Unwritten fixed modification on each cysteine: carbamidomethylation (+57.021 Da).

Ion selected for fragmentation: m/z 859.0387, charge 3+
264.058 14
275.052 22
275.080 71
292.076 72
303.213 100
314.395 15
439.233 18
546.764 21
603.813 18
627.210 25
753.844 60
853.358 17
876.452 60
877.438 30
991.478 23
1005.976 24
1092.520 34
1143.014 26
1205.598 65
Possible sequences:
* MCNCDGNFGNTVLTDSGSLNDKR (0.90)
Theoretical neutral mass: 2574.0897 Da
Precursor mass error: +1.8 ppm
Matched intensity: 65%
Protein: Uncharacterized protein (TRIADDRAFT_60571, B3S8K5)
Position in protein: 511-533
Fragment annotation:
int(CN) 275.08
b2 292.08
y2 303.21
y10 2+ 546.76
p-NH3 3+ 853.36
y8 876.45
y9 991.48
y10 1092.52
y11 1205.60

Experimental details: Origin (species): Trichoplax sp. H2. The sample: material: whole animals. Protein cleavage by trypsin. Note that the data were acquired on Q Exactive with HCD fragmentation.